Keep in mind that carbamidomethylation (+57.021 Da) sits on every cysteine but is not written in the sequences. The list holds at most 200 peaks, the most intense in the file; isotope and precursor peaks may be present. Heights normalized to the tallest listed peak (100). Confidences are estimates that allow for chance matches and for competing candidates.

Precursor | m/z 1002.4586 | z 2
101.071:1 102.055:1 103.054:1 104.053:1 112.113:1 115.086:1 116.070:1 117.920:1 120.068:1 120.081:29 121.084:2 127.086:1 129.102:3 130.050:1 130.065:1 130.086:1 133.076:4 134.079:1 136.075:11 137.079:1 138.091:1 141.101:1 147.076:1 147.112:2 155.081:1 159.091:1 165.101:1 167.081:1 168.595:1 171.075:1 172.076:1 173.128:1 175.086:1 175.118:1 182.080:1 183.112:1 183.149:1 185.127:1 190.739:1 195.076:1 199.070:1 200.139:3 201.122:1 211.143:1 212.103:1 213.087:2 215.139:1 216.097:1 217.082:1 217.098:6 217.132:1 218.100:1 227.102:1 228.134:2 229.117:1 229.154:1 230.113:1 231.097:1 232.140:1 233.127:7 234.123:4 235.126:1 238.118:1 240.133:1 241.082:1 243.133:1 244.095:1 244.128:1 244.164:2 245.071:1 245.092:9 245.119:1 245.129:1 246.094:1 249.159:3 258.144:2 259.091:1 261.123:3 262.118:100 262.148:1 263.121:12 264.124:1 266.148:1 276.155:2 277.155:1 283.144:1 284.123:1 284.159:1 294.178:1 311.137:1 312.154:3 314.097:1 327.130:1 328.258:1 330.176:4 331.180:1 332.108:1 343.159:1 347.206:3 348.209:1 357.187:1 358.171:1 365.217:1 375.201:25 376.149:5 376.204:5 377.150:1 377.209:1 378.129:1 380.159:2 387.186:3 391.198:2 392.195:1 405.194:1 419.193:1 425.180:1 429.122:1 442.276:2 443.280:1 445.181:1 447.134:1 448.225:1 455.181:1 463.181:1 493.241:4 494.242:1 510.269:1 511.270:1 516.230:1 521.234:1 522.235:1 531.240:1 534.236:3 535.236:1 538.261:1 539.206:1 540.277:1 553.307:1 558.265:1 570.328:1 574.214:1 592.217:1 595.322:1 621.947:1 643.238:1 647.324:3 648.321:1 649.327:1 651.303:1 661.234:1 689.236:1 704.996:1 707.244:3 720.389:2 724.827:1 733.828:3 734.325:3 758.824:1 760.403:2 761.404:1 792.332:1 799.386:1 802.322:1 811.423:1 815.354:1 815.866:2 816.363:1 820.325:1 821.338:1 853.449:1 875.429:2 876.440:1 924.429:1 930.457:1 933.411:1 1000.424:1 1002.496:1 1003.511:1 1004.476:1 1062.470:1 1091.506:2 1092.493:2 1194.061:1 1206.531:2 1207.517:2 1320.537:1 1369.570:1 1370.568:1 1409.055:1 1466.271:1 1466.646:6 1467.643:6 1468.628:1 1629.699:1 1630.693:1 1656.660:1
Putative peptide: FNIYPYDSEDLLEEEK - secure, 99%
Elemental formula: C91H130N18O33
Termini: one end was not made by the enzyme
Ions assigned: [(102.055, "immonium E"), (120.081, "immonium F"), (121.084, "immonium F iso1"), (129.102, "y1-H2O"), (130.086, "y1-NH3"), (136.075, "immonium Y"), (137.079, "immonium Y iso1"), (147.112, "y1"), (199.070, "int. SE-H2O"), (200.139, "int. NI-CO"), (201.122, "int. DL-CO"), (215.139, "int. LE-CO"), (217.082, "int. SE"), (228.134, "int. NI"), (229.117, "int. DL"), (231.097, "int. EE-CO"), (233.127, "int. YP-CO"), (234.123, "a2"), (235.126, "a2 iso1"), (241.082, "int. EE-H2O"), (243.133, "int. LE"), (245.092, "b2-NH3"), (246.094, "b2-NH3 iso1"), (249.159, "int. IY-CO"), (258.144, "y2-H2O"), (259.091, "int. EE"), (261.123, "int. YP"), (262.118, "b2"), (263.121, "b2 iso1"), (264.124, "b2 iso2"), (276.155, "y2"), (277.155, "int. IY"), (314.097, "int. DSE-H2O"), (332.108, "int. DSE"), (347.206, "a3"), (348.209, "a3 iso1"), (357.187, "b3-H2O"), (358.171, "b3-NH3"), (375.201, "b3"), (376.149, "int. PYD"), (376.204, "b3 iso1"), (377.150, "int. PYD iso1"), (377.209, "b3 iso2"), (387.186, "y3-H2O"), (391.198, "int. NIY"), (405.194, "y3"), (447.134, "int. DSED"), (463.181, "int. PYDS"), (510.269, "a4"), (511.270, "a4 iso1"), (516.230, "y4-H2O"), (521.234, "b4-NH3"), (534.236, "y4"), (535.236, "y4 iso1"), (538.261, "b4"), (647.324, "y5"), (648.321, "y5 iso1"), (649.327, "y5 iso2"), (707.244, "int. PYDSED"), (724.827, "y12-H2O++"), (733.828, "y12++"), (734.325, "y12++ iso1"), (760.403, "y6"), (761.404, "y6 iso1"), (815.354, "y13++"), (875.429, "y7"), (1000.424, "b8"), (1004.476, "y8"), (1091.506, "y9"), (1206.531, "y10"), (1466.646, "y12"), (1467.643, "y12 iso1"), (1629.699, "y13"), (1630.693, "y13 iso1")]

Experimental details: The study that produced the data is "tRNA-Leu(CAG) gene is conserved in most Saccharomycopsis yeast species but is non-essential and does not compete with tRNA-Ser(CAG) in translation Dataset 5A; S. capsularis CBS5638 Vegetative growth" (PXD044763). Sample source (organism): Saccharomycopsis capsularis. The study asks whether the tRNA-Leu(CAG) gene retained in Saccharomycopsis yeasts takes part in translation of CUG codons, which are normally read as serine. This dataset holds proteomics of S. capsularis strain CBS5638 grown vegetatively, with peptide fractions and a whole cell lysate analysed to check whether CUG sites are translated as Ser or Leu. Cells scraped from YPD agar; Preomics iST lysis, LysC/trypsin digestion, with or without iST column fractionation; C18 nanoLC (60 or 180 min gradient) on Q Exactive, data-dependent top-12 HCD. Conditions of this sample: strain: CBS5638; material: cells; time: 3 days (vegetative growth); medium: YPD agar. The digest was prepared with trypsin. The peptide ions were fragmented by HCD; the mass spectrometer was Q Exactive.